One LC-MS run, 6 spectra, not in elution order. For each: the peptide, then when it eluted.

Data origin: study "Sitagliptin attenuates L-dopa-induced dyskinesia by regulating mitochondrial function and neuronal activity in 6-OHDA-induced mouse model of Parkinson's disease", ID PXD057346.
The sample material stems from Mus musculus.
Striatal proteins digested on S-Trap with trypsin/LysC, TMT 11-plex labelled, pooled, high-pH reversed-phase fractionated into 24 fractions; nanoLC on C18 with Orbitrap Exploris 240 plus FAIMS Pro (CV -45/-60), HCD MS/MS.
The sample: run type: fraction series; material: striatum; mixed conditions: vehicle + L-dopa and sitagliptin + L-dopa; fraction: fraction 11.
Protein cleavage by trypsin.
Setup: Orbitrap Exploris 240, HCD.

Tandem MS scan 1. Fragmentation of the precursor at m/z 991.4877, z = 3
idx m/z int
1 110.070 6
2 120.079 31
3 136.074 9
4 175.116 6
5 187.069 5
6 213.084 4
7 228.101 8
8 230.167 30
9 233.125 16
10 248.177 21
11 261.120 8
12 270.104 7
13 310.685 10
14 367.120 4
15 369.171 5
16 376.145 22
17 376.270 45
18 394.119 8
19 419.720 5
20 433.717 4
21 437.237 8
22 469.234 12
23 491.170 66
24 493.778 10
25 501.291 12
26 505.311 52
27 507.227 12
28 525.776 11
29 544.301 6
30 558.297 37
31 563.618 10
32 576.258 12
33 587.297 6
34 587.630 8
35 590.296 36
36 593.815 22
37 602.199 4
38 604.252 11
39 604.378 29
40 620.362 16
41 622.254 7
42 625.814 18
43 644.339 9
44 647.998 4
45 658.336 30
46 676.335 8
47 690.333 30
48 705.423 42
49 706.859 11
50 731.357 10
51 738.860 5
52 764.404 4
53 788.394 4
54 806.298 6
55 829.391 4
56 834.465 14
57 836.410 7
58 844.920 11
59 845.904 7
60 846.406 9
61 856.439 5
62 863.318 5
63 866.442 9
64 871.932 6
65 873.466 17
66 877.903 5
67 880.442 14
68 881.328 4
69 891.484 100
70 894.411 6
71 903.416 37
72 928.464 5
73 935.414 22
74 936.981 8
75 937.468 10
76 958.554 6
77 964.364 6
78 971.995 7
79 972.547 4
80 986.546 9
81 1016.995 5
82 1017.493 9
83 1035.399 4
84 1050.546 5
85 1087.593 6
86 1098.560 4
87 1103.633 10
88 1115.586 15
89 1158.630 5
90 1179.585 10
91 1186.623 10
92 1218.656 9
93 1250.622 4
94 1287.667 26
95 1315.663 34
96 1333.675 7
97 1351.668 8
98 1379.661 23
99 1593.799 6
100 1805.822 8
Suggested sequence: [TMT6plex]-RDFM[Oxidation]AALEAEPYDDIVGETVEK[TMT6plex]
Conf.: firm, 99%
Runners-up: n/a
Matched peaks: 120.079 Imm-F | 136.074 Imm-Y | 187.069 internal GE | 230.167 whole tag | 233.125 internal PY-CO | 261.120 internal PY | 376.145 internal PYD | 376.270 y1 | 394.119 internal YDD | 433.717 b5++ | 437.237 y6-H2O++ | 469.234 b6++ | 491.170 internal PYDD | 501.291 b2 | 505.311 y2 | 525.776 b7++ | 590.296 b8++ | 604.252 internal PYDDI | 604.378 y3 | 620.362 a3 | 625.814 b9++ | 658.336 y10-H2O++ | 690.333 b10++ | 705.423 y4 | 738.860 b11++ | 788.394 y12-H2O++ | 834.465 y5 | 873.466 b6-CH4SO | 877.903 b13++ | 891.484 y6 | 935.414 b14++ | 937.468 b6 | 972.547 y7-H2O | 986.546 b7-CH4SO | 1050.546 b7 | 1103.633 y8 | 1115.586 b8-CH4SO | 1179.585 b8 | 1186.623 b9-CH4SO | 1218.656 y9 | 1250.622 b9 | 1315.663 y10-H2O | 1333.675 y10 | 1351.668 a10 | 1379.661 b10 | 1593.799 y12 | 1805.822 b14-CH4SO
Eluted at 86.5 min

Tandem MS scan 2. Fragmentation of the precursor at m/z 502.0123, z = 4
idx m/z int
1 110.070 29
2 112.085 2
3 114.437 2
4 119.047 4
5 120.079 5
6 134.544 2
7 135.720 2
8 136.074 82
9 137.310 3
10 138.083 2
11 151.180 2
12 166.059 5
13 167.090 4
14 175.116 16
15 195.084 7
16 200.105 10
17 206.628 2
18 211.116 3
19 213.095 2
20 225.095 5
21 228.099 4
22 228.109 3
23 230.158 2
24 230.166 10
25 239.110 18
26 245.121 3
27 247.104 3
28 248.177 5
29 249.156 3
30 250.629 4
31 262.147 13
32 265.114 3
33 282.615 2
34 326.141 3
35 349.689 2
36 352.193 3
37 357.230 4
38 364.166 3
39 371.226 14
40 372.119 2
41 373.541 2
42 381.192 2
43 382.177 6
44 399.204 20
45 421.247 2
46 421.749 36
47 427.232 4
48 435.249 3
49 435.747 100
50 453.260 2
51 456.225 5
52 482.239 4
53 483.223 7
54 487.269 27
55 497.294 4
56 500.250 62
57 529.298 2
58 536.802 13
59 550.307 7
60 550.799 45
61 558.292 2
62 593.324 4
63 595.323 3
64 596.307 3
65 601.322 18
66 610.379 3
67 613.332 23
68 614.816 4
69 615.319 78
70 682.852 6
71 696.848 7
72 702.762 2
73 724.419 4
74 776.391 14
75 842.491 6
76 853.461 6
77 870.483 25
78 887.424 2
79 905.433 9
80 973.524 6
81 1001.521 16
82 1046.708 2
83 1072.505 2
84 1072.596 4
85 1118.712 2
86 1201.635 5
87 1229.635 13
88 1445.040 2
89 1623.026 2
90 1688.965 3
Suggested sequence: [TMT6plex]-RAGLNEMVEYITHSR
Conf.: firm, 99%
Runners-up: n/a
Matched peaks: 110.070 Imm-H | 112.085 Imm-R-NH3 | 136.074 Imm-Y | 175.116 y1 | 200.105 y3++ | 211.116 internal TH-CO | 225.095 internal HS | 230.166 whole tag | 239.110 internal TH | 245.121 y2-NH3 | 250.629 y4++ | 262.147 y2 | 326.141 internal THS | 352.193 internal ITH | 371.226 b5++ | 381.192 y3-H2O | 382.177 y3-NH3 | 399.204 y3 | 427.232 b6-NH3++ | 435.747 b6++ | 482.239 y4-H2O | 483.223 y4-NH3 | 497.294 b3-NH3 | 500.250 y4 | 550.799 b8++ | 595.323 y5-H2O | 596.307 y5-NH3 | 610.379 b4-NH3 | 613.332 y5 | 615.319 b9++ | 696.848 b10++ | 724.419 b5-NH3 | 776.391 y6 | 842.491 a6 | 853.461 b6-NH3 | 870.483 b6 | 887.424 y7-H2O | 905.433 y7 | 973.524 a7 | 1001.521 b7 | 1201.635 a9 | 1229.635 b9
Eluted at 61.7 min

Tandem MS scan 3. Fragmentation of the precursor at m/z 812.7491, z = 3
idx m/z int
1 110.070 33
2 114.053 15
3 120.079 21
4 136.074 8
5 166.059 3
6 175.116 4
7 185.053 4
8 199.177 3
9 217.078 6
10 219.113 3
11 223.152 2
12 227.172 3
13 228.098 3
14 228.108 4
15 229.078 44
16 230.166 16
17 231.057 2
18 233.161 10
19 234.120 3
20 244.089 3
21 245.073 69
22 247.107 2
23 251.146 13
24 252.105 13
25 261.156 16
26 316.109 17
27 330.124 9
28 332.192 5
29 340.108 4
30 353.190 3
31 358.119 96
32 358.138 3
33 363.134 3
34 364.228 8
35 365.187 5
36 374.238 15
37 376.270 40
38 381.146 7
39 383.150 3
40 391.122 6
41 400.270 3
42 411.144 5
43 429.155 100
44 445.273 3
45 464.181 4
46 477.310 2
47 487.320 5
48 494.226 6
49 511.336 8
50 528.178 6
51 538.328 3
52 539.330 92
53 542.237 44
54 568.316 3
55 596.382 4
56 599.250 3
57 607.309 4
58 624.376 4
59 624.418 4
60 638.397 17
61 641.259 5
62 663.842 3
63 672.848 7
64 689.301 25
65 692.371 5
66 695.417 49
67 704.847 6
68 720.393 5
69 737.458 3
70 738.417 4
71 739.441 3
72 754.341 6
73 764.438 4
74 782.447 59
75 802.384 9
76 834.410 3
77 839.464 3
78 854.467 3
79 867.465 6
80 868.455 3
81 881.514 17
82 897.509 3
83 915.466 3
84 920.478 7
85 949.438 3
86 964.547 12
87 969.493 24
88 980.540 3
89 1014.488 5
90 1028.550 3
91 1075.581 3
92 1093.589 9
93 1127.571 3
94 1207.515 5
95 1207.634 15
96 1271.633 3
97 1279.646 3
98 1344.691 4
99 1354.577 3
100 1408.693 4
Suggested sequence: [Acetyl]-ADEALFLLLHNEM[Oxidation]VSGVYK[TMT6plex]
Conf.: firm, 99%
Runners-up: n/a
Matched peaks: 110.070 Imm-H | 114.053 b1 | 120.079 Imm-F | 136.074 Imm-Y | 199.177 internal LL-CO | 217.078 internal DE-CO | 219.113 internal M[Oxidation]V-CO | 223.152 internal LH-CO | 227.172 internal LL | 229.078 b2 | 230.166 whole tag | 233.161 internal LF-CO | 244.089 internal NE | 245.073 internal DE | 247.107 internal M[Oxidation]V | 251.146 internal LH | 252.105 internal HN | 261.156 internal LF | 316.109 internal DEA | 330.124 a3 | 332.192 internal ALF | 340.108 b3-H2O | 358.119 b3 | 363.134 internal HNE-H2O | 364.228 internal LLH | 365.187 internal LHN | 374.238 internal LFL | 376.270 y1 | 381.146 internal HNE | 391.122 internal NEM[Oxidation] | 411.144 b4-H2O | 429.155 b4 | 445.273 internal ALFL | 477.310 internal LLLH | 487.320 internal LFLL | 494.226 internal LHNE | 528.178 internal HNEM[Oxidation] | 539.330 y2 | 542.237 b5 | 638.397 y3 | 689.301 b6 | 695.417 y4 | 704.847 b12++ | 764.438 y5-H2O | 782.447 y5 | 802.384 b7 | 881.514 y6 | 915.466 b8 | 964.547 y7-CH4SO | 1028.550 b9 | 1093.589 y8-CH4SO | 1207.634 y9-CH4SO | 1271.633 y9 | 1279.646 b11 | 1344.691 y10-CH4SO | 1408.693 b12
Eluted at 116.9 min

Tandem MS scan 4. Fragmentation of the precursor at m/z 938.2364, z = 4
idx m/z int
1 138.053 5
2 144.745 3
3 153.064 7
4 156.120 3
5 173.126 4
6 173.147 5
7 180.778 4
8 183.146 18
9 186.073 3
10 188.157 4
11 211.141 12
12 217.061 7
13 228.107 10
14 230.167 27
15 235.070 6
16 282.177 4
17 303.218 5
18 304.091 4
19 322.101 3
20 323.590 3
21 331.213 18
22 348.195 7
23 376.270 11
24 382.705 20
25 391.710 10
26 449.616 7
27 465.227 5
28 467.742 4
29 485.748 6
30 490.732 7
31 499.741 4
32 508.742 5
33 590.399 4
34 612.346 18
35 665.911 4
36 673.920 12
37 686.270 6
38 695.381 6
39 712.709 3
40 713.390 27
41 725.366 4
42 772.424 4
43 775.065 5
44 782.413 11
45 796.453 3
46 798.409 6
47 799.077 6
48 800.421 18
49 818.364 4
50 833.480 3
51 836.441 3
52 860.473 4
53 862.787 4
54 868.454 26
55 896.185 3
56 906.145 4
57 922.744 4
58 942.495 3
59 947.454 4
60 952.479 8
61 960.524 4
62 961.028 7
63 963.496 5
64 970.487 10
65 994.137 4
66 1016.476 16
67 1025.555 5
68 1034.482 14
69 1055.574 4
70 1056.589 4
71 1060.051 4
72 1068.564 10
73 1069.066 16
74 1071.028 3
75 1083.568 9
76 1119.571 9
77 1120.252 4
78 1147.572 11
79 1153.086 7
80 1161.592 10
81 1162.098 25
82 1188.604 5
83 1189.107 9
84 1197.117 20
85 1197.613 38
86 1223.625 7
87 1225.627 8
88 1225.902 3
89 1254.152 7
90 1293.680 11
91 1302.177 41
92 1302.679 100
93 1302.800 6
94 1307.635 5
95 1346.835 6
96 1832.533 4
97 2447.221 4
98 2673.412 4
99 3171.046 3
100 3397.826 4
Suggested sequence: [TMT6plex]-TPPSTSM[Oxidation]SIPIAGESESLEEDRK[TMT6plex]GGETLK[TMT6plex]
Conf.: firm, 99%
Runners-up: n/a
Matched peaks: 230.167 whole tag | 282.177 internal PIA | 303.218 a1 | 304.091 internal SM[Oxidation]S-H2O | 322.101 internal SM[Oxidation]S | 331.213 b1 | 376.270 y1 | 449.616 y8+++ | 590.399 y3 | 612.346 b4 | 673.920 y8++ | 695.381 b5-H2O | 712.709 y15+++ | 713.390 b5 | 772.424 a6 | 782.413 b6-H2O | 798.409 y18+++ | 800.421 b6 | 833.480 y6 | 860.473 y11++ | 868.454 y20+++ | 906.145 y21+++ | 947.454 b7 | 960.524 y13++ | 961.028 y13++ isotope | 970.487 b8-CH4SO | 1016.476 b8-H2O | 1034.482 b8 | 1060.051 y15-NH3++ | 1068.564 y15++ | 1069.066 y15++ isotope | 1083.568 b9-CH4SO | 1119.571 a9 | 1147.572 b9 | 1153.086 y17-NH3++ | 1161.592 y17++ | 1162.098 y17++ isotope | 1188.604 y18-NH3++ | 1189.107 y18-NH3++ isotope | 1197.117 y18++ | 1197.613 y18++ isotope | 1302.177 y20++ | 1302.679 y20++ isotope | 1346.835 y8
Eluted at 59.3 min

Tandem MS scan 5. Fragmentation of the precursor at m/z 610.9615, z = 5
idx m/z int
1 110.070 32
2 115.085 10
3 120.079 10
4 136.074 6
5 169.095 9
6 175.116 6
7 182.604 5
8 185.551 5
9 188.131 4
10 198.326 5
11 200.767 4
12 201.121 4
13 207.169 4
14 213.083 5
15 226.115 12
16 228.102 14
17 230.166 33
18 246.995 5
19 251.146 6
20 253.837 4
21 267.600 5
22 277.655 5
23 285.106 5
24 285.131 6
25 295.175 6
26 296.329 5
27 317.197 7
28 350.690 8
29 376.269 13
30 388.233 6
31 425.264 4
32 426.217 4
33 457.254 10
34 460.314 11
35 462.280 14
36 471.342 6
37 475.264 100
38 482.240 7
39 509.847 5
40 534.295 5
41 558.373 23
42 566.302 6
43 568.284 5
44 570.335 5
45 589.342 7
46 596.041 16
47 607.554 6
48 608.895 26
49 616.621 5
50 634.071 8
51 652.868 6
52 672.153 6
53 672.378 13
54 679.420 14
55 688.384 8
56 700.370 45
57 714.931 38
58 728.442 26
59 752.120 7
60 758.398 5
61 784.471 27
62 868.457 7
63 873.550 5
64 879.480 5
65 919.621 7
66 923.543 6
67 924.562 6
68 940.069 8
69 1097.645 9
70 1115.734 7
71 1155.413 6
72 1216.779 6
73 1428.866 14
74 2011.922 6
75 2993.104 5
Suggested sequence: [TMT6plex]-SASPQPAFHLK[TMT6plex]PDTPVSVK[TMT6plex]K[TMT6plex]
Conf.: firm, 99%
Runners-up: n/a
Matched peaks: 110.070 Imm-H | 120.079 Imm-F | 169.095 internal PA | 213.083 internal PD | 226.115 internal PQ | 230.166 whole tag | 251.146 internal HL | 285.131 internal FH | 317.197 b1 | 376.269 y1 | 388.233 b2 | 457.254 b3-H2O | 460.314 y4++ | 471.342 internal LK[TMT6plex] | 475.264 b3 | 509.847 y5++ | 558.373 y6++ | 566.302 internal PAFHL | 568.284 b9-NH3++ | 570.335 internal K[TMT6plex]PD | 596.041 y10+++ | 607.554 precursor-NH3^5 | 608.895 y7++ | 672.378 a5 | 679.420 y12+++ | 700.370 b5 | 714.931 y9++ | 728.442 y13+++ | 752.120 y14+++ | 784.471 y15+++ | 868.457 b7 | 919.621 y4 | 1115.734 y6 | 1216.779 y7 | 1428.866 y9
Eluted at 52.2 min

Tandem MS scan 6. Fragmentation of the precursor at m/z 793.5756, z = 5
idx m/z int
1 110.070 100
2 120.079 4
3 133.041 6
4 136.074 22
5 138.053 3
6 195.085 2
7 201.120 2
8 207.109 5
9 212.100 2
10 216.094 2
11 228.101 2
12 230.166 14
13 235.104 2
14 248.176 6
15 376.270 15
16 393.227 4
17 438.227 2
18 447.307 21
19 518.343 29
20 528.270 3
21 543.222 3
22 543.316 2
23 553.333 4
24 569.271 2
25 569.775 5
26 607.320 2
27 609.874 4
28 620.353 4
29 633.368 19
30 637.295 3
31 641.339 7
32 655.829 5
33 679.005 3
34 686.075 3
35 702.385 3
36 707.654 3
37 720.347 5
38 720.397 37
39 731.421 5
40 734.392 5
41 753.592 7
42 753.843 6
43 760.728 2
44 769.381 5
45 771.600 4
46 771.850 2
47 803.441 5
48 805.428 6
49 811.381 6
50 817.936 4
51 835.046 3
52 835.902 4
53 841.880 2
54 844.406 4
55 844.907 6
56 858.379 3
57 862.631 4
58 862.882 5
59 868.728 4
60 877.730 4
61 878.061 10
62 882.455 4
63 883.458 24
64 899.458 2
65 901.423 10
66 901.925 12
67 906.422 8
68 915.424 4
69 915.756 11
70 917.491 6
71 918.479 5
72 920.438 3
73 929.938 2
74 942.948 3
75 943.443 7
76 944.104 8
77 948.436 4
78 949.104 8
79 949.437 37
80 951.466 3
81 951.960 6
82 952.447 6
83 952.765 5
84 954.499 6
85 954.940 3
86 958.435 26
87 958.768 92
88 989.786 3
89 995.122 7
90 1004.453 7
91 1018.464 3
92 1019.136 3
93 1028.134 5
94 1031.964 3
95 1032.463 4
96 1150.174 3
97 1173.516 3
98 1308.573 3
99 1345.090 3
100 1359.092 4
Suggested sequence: [TMT6plex]-YLNNAYARDEFTNTC[Carbamidomethyl]PADREIEHAYSDAAK[TMT6plex]
Conf.: firm, 99%
Runners-up: n/a
Matched peaks: 110.070 Imm-H | 120.079 Imm-F | 133.041 Imm-C(cam) | 136.074 Imm-Y | 207.109 internal AY-CO | 216.094 internal TN | 230.166 whole tag | 235.104 internal AY | 376.270 y1 | 393.227 b1 | 447.307 y2 | 518.343 y3 | 528.270 internal REIE | 620.353 b3 | 633.368 y4 | 655.829 b9++ | 702.385 y5-H2O | 720.347 b10++ | 720.397 y5 | 734.392 b4 | 805.428 b5 | 835.902 b12-NH3++ | 844.406 b12++ | 844.907 b12++ isotope | 877.730 b20+++ | 878.061 b20+++ isotope | 883.458 y6 | 901.423 b13++ | 901.925 b13++ isotope | 915.424 b21+++ | 915.756 b21+++ isotope | 942.948 b14-H2O++ | 943.443 b14-NH3++ | 951.466 y15++ | 951.960 b14++ | 954.499 y7 | 958.435 b22+++ | 1031.964 b15++ | 1032.463 b15++ isotope | 1173.516 b18++
Eluted at 60.0 min